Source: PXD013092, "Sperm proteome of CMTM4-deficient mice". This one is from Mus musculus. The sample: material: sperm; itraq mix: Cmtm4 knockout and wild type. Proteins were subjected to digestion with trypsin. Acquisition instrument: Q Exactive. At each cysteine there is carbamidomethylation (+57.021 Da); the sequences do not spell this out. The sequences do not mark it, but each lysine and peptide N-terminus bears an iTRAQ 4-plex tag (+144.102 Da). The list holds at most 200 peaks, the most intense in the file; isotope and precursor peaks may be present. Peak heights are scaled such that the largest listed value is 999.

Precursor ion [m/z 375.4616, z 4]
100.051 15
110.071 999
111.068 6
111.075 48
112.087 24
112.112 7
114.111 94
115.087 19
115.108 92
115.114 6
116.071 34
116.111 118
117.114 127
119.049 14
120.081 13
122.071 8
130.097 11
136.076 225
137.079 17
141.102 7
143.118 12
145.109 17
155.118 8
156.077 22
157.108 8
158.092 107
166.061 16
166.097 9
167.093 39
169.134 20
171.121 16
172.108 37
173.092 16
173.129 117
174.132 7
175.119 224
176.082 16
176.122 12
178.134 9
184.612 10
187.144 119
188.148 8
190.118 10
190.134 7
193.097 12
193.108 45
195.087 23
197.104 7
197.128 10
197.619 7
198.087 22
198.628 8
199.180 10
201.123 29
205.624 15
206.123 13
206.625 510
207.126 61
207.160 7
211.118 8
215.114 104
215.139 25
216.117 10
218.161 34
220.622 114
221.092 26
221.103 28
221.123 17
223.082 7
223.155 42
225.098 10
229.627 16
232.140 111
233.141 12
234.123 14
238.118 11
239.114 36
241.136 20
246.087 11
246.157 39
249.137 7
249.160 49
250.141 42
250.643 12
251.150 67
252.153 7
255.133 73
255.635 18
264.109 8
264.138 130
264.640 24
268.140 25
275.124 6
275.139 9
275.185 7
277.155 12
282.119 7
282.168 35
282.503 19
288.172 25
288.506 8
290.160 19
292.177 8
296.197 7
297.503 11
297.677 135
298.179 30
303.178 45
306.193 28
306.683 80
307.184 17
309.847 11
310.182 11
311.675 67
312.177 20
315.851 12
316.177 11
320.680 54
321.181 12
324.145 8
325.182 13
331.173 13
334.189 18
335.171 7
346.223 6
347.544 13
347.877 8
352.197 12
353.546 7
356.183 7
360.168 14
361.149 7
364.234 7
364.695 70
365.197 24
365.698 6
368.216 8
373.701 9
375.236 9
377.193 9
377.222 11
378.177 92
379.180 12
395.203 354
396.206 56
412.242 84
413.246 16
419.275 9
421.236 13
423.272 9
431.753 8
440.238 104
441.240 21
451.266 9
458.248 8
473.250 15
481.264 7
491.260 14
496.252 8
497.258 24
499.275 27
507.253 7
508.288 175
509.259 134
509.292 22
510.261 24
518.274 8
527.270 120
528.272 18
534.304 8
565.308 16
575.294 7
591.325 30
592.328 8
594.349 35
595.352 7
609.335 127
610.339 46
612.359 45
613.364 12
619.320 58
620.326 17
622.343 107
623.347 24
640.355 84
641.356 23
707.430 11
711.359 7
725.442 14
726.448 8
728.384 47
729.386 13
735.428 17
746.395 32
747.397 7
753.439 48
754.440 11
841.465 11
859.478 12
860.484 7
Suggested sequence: TGHSLLHTLYGR, probability 0.99
Mods: only the fixed ones | Chemical formula: C64[13C]3H107N20[15N]O18 | Theoretical neutral mass: 1497.8174 Da | Precursor mass error: -0.1 ppm | Matched intensity: 74% | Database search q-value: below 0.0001 | Taxon: Mus musculus | Neutral mass: 1497.817 Da | Order taken from the database: none
Peaks accounted for: 175.119 = y1, 232.140 = y2, 395.203 = y3, 508.288 = y4, 609.335 = y5, 746.395 = y6, 373.701 = y6^2, 859.478 = y7, 246.157 = b1, 303.178 = b2, 440.238 = b3, 220.622 = b3^2, 527.270 = b4, 264.138 = b4^2, 640.355 = b5, 320.680 = b5^2, 753.439 = b6, 377.222 = b6^2, 297.503 = b7^3, 157.108 = y1-18, 158.092 = y1-17, 215.114 = y2-17, 377.193 = y3-18, 378.177 = y3-17, 491.260 = y4-17, 591.325 = y5-18, 728.384 = y6-18, 364.695 = y6-18^2, 841.465 = y7-18, 421.236 = y7-18^2, 509.259 = b4-18, 255.133 = b4-18^2, 622.343 = b5-18, 311.675 = b5-18^2, 735.428 = b6-18, 368.216 = b6-18^2, 218.161 = a1, 275.185 = a2, 412.242 = a3, 499.275 = a4, 612.359 = a5, 725.442 = a6, 167.093 = internal GH-28, 173.129 = internal SL-28, 187.144 = internal TL-28, 193.097 = internal YG-28, 195.087 = internal GH, 197.104 = internal HS-28, 197.128 = internal TL-18, 201.123 = internal SL, 211.118 = internal HT-28, 215.139 = internal TL, 221.092 = internal YG, 221.103 = internal HT-18, 223.155 = internal LH-28, 225.098 = internal HS, 239.114 = internal HT, 249.160 = internal LY-28, 251.150 = internal LH, 264.109 = internal GHS-18, 277.155 = internal LY, 282.119 = internal GHS, 334.189 = internal LHT-18, 352.197 = internal LHT, 364.234 = internal LLH, 451.266 = internal HSLL, 110.071 = immonium H, 112.087 = immonium R-17, 136.076 = immonium Y, 145.109 = whole tag, 114.111 = reporter, 115.108 = reporter, 115.114 = reporter, 116.111 = reporter, 117.114 = reporter, 111.075 = immonium H M+1, 137.079 = immonium Y M+1, 174.132 = internal SL-28 M+1, 176.122 = y1 M+1, 188.148 = internal TL-28 M+1, 216.117 = y2-17 M+1, 221.123 = b3^2 M+1, 233.141 = y2 M+1, 252.153 = internal LH M+1, 255.635 = b4-18^2 M+1, 264.640 = b4^2 M+1, 312.177 = b5-18^2 M+1, 321.181 = b5^2 M+1, 365.197 = y6-18^2 M+1, 365.698 = y6-18^2 M+2, 379.180 = y3-17 M+1, 396.206 = y3 M+1, 413.246 = a3 M+1, 441.240 = b3 M+1, 509.292 = y4 M+1, 510.261 = b4-18 M+1, 528.272 = b4 M+1, 592.328 = y5-18 M+1, 610.339 = y5 M+1, 613.364 = a5 M+1, 623.347 = b5-18 M+1, 641.356 = b5 M+1, 726.448 = a6 M+1, 729.386 = y6-18 M+1, 747.397 = y6 M+1, 754.440 = b6 M+1, 860.484 = y7 M+1